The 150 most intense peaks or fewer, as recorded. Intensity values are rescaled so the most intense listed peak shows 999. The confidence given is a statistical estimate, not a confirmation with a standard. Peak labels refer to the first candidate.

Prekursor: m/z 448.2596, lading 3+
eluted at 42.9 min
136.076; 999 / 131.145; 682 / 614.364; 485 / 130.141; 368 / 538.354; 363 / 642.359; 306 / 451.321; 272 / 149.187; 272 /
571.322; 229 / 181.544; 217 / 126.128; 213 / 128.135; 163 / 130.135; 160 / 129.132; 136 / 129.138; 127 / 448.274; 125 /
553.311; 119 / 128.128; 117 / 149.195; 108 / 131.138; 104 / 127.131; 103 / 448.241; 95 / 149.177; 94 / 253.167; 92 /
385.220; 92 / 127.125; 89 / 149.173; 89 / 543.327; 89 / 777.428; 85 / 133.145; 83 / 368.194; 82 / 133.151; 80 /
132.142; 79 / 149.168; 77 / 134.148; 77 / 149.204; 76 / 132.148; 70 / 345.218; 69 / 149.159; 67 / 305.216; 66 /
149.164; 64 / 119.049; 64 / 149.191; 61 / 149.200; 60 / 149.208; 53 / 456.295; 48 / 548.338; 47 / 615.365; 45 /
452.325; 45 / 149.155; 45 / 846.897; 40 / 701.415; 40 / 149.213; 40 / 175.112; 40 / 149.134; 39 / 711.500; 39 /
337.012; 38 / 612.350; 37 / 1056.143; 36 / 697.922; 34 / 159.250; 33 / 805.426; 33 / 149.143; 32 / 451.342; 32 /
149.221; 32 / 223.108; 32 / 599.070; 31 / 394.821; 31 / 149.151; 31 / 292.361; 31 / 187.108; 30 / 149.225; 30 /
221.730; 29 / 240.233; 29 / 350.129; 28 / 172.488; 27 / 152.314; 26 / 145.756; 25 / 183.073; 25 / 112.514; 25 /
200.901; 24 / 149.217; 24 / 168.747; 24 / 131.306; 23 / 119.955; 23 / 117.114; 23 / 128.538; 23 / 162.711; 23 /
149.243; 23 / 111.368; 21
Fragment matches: 451.321 [y1 +K(tmtpro)]; 538.354 [y2 +S]; 701.415 [y3 +Y]; 385.220 [b3 +LRD]; 571.322 [b5 +VS]; 642.359 [b6 +A]; 805.426 [b7 +Y]; 253.167 [b2-NH3]; 368.194 [b3-NH3]; 553.311 [b5-H2O]; 543.327 [a5]; 614.364 [a6]; 777.428 [a7]; 187.108 [VS internal]; 136.076 [imm Y]; 305.216 [intact tag]; 126.128 [reporter ion]; 127.125 [reporter ion]; 127.131 [reporter ion]; 128.128 [reporter ion]; 128.135 [reporter ion]; 129.132 [reporter ion]; 129.138 [reporter ion]; 130.135 [reporter ion]; 130.141 [reporter ion]; 131.138 [reporter ion]; 131.145 [reporter ion]; 132.142 [reporter ion]; 132.148 [reporter ion]; 133.145 [reporter ion]; 133.151 [reporter ion]; 134.148 [reporter ion]; 452.325 [y1 isotope]; 615.365 [a6 isotope]
ID: LRDVSAYSK(tmtpro) 99%
Mods: a TMTpro tag on K9; Calculated mass: 1341.7577 Da; Mass error: -0.5 ppm; Intensity explained: 68%; Source protein: Plectin (Plec, Q9QXS1); Location: 4569-4577; Species: Mus musculus; Observed mass: 1341.757 Da

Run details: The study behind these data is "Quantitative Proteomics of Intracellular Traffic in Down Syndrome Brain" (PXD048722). The biological material was derived from Mus musculus. Experimental condition: strain: Ts65Dn x B6C3F1 offspring; material: cerebral cortex synaptic fraction; extract: Triton-insoluble synaptic fraction. The protein sample was treated with trypsin for digestion. MS used: Orbitrap Fusion.